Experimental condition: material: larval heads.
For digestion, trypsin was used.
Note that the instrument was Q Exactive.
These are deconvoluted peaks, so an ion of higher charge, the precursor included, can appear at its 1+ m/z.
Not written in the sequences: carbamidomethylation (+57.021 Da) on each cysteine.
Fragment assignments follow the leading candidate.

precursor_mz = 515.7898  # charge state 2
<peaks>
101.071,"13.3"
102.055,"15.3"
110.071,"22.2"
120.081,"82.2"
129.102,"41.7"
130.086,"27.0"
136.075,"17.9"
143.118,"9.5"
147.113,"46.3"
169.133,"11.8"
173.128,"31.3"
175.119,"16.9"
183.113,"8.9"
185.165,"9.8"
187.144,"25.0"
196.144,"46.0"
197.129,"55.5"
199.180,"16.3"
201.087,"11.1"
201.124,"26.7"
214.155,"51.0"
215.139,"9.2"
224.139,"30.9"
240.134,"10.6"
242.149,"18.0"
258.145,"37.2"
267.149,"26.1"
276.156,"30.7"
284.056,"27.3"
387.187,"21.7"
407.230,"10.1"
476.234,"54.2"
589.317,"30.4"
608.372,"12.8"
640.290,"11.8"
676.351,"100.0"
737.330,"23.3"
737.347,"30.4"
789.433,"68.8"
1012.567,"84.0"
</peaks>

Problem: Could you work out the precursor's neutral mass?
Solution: 1029.565 Da; that is (m/z − 1.00728) times 2.

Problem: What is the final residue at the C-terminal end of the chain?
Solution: Residue: lysine (K).

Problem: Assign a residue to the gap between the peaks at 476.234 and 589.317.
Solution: Here the gap is 113.083, a match for leucine or isoleucine (L/I) with its residue mass of 113.084.

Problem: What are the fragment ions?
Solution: y6 = 676.35, y7 = 789.43, y4 = 476.23, a2 = 214.16, y1 = 147.11, y1-H2O = 129.10, y2-H2O = 258.15, LS-CO internal = 173.13, b2-H2O = 224.14, y2 = 276.16, y5 = 589.32, y1-NH3 = 130.09, LS internal = 201.12, y3-H2O = 387.19, b2 = 242.15, imm E = 102.06, a1 = 101.07, b6-H2O = 608.37, AE internal = 201.09, LS-H2O internal = 183.11

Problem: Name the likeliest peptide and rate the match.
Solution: QLLSLAEEK
Chance of being right: 90%
Other contenders: -

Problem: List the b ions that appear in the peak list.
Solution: b2.

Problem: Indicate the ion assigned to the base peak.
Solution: Identity of m/z 676.351: y6 - the last 6 residues (SLAEEK), charge 1+.

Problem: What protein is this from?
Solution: Vigilin (hdlbpa, A0A8M2BDG6), residues 718 to 726.